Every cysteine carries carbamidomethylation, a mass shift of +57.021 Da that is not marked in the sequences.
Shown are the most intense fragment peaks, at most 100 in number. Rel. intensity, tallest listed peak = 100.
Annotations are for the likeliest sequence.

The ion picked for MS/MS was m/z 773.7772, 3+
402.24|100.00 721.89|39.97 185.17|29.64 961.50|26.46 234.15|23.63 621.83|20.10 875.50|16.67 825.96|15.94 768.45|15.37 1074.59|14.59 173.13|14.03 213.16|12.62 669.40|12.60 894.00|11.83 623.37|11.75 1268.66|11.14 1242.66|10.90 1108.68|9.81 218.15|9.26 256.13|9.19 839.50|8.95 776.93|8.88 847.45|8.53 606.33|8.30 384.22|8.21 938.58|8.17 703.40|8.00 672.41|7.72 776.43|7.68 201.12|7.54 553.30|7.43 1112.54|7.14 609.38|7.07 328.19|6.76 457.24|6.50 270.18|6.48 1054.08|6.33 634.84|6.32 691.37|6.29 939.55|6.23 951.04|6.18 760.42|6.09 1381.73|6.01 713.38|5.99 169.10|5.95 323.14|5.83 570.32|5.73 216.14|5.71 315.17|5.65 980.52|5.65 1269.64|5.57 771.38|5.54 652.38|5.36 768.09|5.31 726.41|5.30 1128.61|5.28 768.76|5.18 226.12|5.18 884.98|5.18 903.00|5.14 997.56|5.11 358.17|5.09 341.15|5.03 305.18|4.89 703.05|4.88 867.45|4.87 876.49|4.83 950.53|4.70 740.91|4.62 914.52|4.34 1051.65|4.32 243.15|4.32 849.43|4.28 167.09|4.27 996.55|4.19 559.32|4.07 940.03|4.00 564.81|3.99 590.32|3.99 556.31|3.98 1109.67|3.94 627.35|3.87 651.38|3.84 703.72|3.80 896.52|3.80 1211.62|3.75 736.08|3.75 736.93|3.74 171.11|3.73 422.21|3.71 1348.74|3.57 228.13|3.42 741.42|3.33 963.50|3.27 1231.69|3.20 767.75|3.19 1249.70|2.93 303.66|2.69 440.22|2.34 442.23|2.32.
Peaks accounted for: {"y(2) +SK": 234.15, "y(3) +A": 305.18, "y(4) +P": 402.24, "y(7) +TSI": 703.40, "y(8) +G": 760.42, "y(9) +S": 847.45, "y(10) +N": 961.50, "y(11) +L": 1074.59, "y(12)²⁺ +H": 606.33, "y(13) +G": 1268.66, "y(13)²⁺": 634.84, "y(14) +I": 1381.73, "y(14)²⁺": 691.37, "y(15)²⁺ +V": 740.91, "y(16)²⁺ +A": 776.43, "y(17)²⁺ +V": 825.96, "y(18)²⁺ +V": 875.50, "y(19)²⁺ +K": 939.55, "y(20)²⁺ +N": 996.55, "y(21)²⁺ +D": 1054.08, "y(21)³⁺": 703.05, "y(22)³⁺ +V": 736.08, "b(2) +LV": 213.16, "b(3) +D": 328.19, "b(4) +N": 442.23, "b(5) +K": 570.32, "b(6) +V": 669.40, "b(8) +VA": 839.50, "b(9) +V": 938.58, "b(10) +I": 1051.65, "b(11) +G": 1108.68, "b(12)²⁺ +H": 623.37, "b(14)²⁺ +LN": 736.93, "b(18)²⁺": 903.00, "y(2)-H2O": 216.14, "y(4)-H2O": 384.22, "b(5)-NH3": 553.30, "b(6)-H2O": 651.38, "b(6)-NH3": 652.38, "b(18)-H2O²⁺": 894.00, "b(19)-H2O²⁺": 950.53, "b(19)-NH3²⁺": 951.04, "a(2)": 185.17, "p-NH3³⁺": 768.09, "int PA": 169.10, "int VA": 171.11, "int SI-CO": 173.13, "int SI": 201.12, "int LN": 228.13, "int NK": 243.15, "int PAS": 256.13, "int VVA": 270.18, "int LNS": 315.17, "int DNK": 358.17, "int VDNK": 457.24, "y(16)²⁺ M+1": 776.93}
Peptide: LVDNKVVAVIGHLNSGTSIPASK - 99%
Modifications: none
Chemical formula: C102H175N29O32
Monoisotopic mass: 2318.2958 Da
Protein match: Branched chain amino acid ABC transporter substrate-binding protein (WJ33_19165, A0A103RQE9)
Position in protein: 100-122
Observed mass: 2318.310 Da
Order not fixed by the main ion series: T17-S18, S22-K23

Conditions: Taxonomy: Burkholderia sp. H5.7(2011). Sample conditions: strain: SRS-46; genome: SAMN08567954; material: cells; treatment: untreated (no uranium); dose: 0 µM uranium; time: 1 day; medium: 4 M medium with 0.04% yeast extract. Enzymatic digestion was performed using trypsin. Acquisition instrument: Q Exactive.